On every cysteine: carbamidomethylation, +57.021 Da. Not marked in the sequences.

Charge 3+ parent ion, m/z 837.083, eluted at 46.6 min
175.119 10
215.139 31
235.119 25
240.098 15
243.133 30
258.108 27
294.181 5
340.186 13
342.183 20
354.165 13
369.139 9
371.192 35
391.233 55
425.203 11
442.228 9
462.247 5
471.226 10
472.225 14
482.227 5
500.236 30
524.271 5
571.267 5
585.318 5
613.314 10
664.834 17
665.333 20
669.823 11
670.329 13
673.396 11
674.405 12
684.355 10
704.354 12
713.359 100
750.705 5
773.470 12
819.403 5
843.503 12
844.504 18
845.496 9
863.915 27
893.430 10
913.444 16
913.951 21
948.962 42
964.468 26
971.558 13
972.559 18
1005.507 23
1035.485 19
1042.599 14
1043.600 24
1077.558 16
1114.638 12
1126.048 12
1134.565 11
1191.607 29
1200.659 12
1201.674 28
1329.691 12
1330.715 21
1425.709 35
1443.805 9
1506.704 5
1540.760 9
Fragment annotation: {"215.14": "a2", "235.12": "int PH", "240.10": "int EQ-H2O", "243.13": "b2", "258.11": "int EQ", "294.18": "y2", "354.17": "b3-NH3", "371.19": "b3", "391.23": "y3", "442.23": "int QEIA", "462.25": "int PHNI", "482.23": "b4-H2O", "500.24": "b4", "613.31": "b5", "664.83": "y12(2+)", "665.33": "y12(2+) iso1", "684.36": "b6", "704.35": "y13-H2O(2+)", "713.36": "y13(2+)", "863.92": "y15(2+)", "893.43": "y8", "913.44": "y16(2+)", "913.95": "y16(2+) iso1", "948.96": "y17(2+)", "964.47": "y9", "1005.51": "y18(2+)", "1077.56": "y10", "1191.61": "y11", "1425.71": "y13"}
Proposed peptides:
- LEQEIAVWDPHNIANATTDPFK (secure)
Mods: none
Elemental formula: C113H169N29O36
Calculated monoisotopic mass: 2508.2285 Da
Intensity explained: 62%
Backbone bonds with an ion: 14 of 21
Protein: U1 small nuclear ribonucleoprotein 70 kDa (NEZAVI_LOCUS5188, A0A9P0EGF9)
Residues: 81-102
Taxon: Nezara viridula
Order not fixed by the main ion series: L1-E2, W8-D9, N15-D19, F21-K22

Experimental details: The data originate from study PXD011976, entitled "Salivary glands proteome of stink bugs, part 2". Organism(s): Nezara viridula. Recorded for this sample: material: salivary glands; sex and stage: mature female; extract: soluble protein extract, trypsin digest. The digestion used trypsin. MS used: Q Exactive Plus.